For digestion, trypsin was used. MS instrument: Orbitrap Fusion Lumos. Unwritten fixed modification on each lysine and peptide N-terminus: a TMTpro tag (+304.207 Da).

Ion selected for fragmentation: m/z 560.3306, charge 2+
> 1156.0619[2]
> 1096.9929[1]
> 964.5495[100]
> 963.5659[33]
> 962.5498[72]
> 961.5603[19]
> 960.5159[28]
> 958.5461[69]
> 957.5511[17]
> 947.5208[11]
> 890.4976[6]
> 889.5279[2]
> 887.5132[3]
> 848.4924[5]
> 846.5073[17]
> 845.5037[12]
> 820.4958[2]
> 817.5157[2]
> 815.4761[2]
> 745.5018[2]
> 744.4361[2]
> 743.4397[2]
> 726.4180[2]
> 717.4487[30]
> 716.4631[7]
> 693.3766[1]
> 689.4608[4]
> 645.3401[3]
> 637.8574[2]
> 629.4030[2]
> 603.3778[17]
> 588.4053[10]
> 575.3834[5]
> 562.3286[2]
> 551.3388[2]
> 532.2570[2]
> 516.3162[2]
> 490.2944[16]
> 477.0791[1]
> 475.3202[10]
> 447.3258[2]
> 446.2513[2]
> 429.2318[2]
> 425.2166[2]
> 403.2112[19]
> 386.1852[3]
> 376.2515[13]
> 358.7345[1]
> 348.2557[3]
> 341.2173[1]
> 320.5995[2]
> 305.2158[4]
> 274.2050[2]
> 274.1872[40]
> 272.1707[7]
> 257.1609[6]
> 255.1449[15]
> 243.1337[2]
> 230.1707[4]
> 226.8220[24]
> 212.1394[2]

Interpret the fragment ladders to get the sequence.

In neutral form, the 2+ precursor at m/z 560.3306 has a mass of 1118.647 Da.

For the y series, read from the C-terminus and start from water plus a proton (19.018):
y2 272.1707: +253.1529 = possibly P + R
y3 403.2112: +131.0405 = M
y4 532.2570: +129.0458 = E
y5 645.3401: +113.0831 = L/I
Step from the final y ion to the whole peptide (MH+): 474.31 = possibly A + V, or G + L/I, after taking off the terminal +304.21

With a proton (1.007) as the starting point, the b ladder from the N-terminus reads:
b1 376.2515: +375.2442 = A with the terminal +304.21
b2 475.3202: +99.0687 = V
b3 588.4053: +113.0851 = L/I
b4 717.4487: +129.0434 = E
b5 848.4924: +131.0437 = M
Whole peptide (MH+, less water) minus the last b ion: 253.15 = possibly P + R

These singly charged ions give only part of the sequence: AVLEM<gap 253.1529>. Each L may be isoleucine.

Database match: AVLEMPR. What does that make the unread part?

253.1529: PR, 253.154 by calculation
The whole peptide comes to 1118.644 Da, against 1118.647 measured.

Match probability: 99%
Peaks accounted for: 255.1449 = y(2)-NH3, 272.1707 = y(2), 305.2158 = whole tag, 348.2557 = a(1), 376.2515 = b(1), 386.1852 = y(3)-NH3, 403.2112 = y(3), 447.3258 = a(2), 475.3202 = b(2), 532.2570 = y(4), 588.4053 = b(3), 645.3401 = y(5), 717.4487 = b(4), 820.4958 = a(5), 848.4924 = b(5)
Probably co-isolated: ANILEVR, charge 2, m/z 559.85; its peaks: 274.1872 = y(2), 490.2944 = b(2), 516.3162 = y(4), 603.3778 = b(3), 629.4030 = y(5), 716.4631 = b(4), 743.4397 = y(6), 845.5037 = b(5)